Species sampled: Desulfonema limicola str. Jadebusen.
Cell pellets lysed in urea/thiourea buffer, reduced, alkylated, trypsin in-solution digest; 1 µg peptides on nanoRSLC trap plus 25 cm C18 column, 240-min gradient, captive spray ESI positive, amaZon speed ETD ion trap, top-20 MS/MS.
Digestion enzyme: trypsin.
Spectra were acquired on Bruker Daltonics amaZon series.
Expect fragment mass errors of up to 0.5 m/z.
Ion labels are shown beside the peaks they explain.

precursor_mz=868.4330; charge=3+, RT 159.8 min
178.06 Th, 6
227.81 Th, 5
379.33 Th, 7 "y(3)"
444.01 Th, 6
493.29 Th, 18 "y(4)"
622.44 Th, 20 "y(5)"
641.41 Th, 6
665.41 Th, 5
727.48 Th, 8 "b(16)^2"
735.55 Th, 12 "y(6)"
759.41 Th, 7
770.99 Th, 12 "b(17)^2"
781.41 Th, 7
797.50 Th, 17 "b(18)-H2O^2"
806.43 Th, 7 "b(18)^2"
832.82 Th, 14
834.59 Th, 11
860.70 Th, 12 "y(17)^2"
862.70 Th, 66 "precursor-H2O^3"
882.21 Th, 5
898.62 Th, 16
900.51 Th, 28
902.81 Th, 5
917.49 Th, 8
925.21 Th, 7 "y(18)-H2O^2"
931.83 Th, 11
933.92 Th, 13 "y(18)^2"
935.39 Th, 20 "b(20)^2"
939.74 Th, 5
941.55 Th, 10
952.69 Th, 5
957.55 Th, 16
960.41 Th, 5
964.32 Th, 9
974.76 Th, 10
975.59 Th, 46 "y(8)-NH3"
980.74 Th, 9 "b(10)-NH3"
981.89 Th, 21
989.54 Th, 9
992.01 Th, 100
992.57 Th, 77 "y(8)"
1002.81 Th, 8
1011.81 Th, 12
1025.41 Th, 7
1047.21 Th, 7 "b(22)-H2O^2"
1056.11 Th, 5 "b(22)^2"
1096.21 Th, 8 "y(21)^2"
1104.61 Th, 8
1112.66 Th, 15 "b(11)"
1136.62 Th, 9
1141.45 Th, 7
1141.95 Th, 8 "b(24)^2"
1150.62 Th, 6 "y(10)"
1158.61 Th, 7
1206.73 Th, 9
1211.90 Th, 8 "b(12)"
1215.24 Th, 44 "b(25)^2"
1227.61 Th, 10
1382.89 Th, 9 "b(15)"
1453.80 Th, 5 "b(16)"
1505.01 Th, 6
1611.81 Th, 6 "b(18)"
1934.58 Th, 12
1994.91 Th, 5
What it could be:
  LAGGNPINFLDVGGGASAEQIENGFR (99%)
Modified residues: none | Elemental formula: C113H175N33O38 | Theoretical neutral mass: 2602.2776 Da | Cleavages seen: 15 of 25 | Species: Desulfonema limicola | Neutral mass: 2602.277 Da